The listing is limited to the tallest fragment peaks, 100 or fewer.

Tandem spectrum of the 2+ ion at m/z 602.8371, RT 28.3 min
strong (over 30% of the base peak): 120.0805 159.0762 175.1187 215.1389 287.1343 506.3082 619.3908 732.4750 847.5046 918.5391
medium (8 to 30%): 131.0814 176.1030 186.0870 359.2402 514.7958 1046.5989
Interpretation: TGQADLIFLAR
Match confidence: 50%
Next best: TGQADIIFLAR - 50%
Annotation, taking the likeliest candidate: 175.1187 -> y1 +R, 359.2402 -> y3 +LA, 506.3082 -> y4 +F, 619.3908 -> y5 +I, 732.4750 -> y6 +L, 847.5046 -> y7 +D, 918.5391 -> y8 +A, 1046.5989 -> y9 +Q, 159.0762 -> b2 +TG, 287.1343 -> b3 +Q, 514.7958 -> y9-H2O++, 131.0814 -> a2, 186.0870 -> internal-GQ, 120.0805 -> F immonium

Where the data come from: Sample conditions: material: biological traces on historical clothing; extract: SDS-PAGE single band, trypsin digest. The peptides come from proteins digested with trypsin. The instrument in this experiment was Orbitrap Astral.